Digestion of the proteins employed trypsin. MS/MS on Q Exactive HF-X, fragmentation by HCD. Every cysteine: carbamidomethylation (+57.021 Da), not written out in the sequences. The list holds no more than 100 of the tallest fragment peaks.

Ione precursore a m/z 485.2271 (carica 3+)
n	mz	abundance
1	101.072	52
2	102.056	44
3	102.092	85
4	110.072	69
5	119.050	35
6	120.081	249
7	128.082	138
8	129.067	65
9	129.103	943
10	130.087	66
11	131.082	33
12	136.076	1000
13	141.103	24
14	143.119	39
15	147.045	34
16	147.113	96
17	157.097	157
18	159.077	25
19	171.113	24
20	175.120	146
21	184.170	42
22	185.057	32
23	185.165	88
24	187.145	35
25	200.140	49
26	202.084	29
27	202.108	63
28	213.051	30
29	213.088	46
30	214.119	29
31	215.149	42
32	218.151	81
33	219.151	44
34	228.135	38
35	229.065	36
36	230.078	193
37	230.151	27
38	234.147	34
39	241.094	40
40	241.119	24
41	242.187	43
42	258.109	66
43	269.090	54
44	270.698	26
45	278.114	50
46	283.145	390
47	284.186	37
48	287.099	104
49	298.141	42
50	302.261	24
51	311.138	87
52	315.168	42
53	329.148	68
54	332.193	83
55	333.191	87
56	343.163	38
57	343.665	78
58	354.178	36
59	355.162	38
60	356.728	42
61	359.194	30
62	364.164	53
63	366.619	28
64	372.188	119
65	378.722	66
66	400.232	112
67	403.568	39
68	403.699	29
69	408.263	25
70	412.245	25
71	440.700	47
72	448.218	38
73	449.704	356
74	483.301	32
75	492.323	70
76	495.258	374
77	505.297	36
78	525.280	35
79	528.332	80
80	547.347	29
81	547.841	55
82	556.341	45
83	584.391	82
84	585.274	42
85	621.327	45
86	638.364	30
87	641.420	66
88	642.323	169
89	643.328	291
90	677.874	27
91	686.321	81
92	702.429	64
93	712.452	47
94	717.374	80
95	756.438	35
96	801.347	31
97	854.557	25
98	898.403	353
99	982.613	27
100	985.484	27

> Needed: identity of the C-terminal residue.
Arginine (R).

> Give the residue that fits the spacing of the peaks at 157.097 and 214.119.
The spacing of 57.022 matches glycine (G), whose residue mass is 57.021.

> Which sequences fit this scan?
GVGDGGIPDTHDTGR (almost certain)

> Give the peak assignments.
129.103,a2
449.704,y8^2
898.403,y8
230.078,internal-GDG
157.097,b2
175.120,y1
287.099,internal-GDGG
333.191,y3
311.138,b4-H2O
686.321,y6
343.665,y6^2
110.072,imm H
329.148,b4
440.700,y8-H2O^2
585.274,y5
228.135,internal-GGI
343.163,internal-DGGI
448.218,y4
801.347,y7
214.119,b3

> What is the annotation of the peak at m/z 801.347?
m/z 801.347 represents y7, namely the last 7 residues (DTHDTGR), charge 1+.

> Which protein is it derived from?
Cytochrome c oxidase subunit Vb (COX5b, D8LFS3), residues 44 to 58.

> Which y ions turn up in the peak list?
y1, y3, y4, y5, y6, y7 and y8.

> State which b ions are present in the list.
b2, b3 and b4.